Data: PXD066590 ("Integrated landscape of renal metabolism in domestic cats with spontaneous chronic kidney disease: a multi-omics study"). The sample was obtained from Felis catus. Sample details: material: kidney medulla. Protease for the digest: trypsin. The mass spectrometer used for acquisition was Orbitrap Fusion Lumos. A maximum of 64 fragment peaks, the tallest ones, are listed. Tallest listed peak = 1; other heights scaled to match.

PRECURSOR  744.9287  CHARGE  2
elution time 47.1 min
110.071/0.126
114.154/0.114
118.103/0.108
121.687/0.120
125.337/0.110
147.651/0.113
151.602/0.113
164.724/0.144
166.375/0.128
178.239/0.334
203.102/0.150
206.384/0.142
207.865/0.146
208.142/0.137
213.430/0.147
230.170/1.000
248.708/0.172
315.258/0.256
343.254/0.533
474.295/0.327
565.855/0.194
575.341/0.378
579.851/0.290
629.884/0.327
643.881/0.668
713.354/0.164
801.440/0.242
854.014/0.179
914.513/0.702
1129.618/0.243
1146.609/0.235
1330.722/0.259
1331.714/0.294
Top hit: [+229.1629]-LMTPEK[+229.1629]QPS - 99%
Modified residues: a TMT 6/10/11-plex tag on the N-terminus and a TMT 6/10/11-plex tag on K6; Calculated monoisotopic mass: 1487.8423 Da; Intensity explained: 56%; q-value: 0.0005; From protein: fatty acid amide hydrolase (FAAH, A0ABI8A8D0); Location: 656-664; Species: Felis catus; Observed mass: 1487.843 Da; Residues the ladder does not order: P4-E5, P8-S9
Fragment annotation: 203.102 = y2, 230.170 = intact tag, 315.258 = a1, 343.254 = b1, 474.295 = b2, 575.341 = b3, 579.851 = b6++, 643.881 = b7++, 801.440 = b5, 914.513 = y6, 1146.609 = y8